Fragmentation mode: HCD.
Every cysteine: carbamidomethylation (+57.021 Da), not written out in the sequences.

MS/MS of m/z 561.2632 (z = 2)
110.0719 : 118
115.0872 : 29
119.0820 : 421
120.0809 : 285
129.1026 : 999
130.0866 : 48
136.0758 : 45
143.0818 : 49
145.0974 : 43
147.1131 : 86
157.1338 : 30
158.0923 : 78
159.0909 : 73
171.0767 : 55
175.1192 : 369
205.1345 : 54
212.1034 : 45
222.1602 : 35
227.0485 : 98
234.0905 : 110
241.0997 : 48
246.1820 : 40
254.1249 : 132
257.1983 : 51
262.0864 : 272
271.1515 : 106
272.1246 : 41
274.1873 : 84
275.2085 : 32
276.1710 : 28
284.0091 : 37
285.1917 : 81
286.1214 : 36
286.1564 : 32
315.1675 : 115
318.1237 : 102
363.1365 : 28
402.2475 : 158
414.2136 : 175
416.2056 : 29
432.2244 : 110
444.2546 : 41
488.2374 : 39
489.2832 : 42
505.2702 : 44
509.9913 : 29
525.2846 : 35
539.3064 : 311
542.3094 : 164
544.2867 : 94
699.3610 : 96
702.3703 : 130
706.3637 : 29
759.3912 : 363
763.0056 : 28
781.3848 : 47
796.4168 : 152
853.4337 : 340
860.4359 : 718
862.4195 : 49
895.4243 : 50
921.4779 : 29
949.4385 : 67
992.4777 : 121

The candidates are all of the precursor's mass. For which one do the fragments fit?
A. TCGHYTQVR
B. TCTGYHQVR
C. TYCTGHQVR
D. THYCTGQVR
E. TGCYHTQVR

TCTGYHQVR, listed as B.

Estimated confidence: firm
Interpreted peaks: y1 at 175.1192, y2 at 274.1873, y3 at 402.2475, y4 at 539.3064, y5 at 702.3703, y6 at 759.3912, y7 at 860.4359, b2 at 262.0864, b3 at 363.1365, y1-NH3 at 158.0923, a2 at 234.0905, H immonium at 110.0719, Y immonium at 136.0758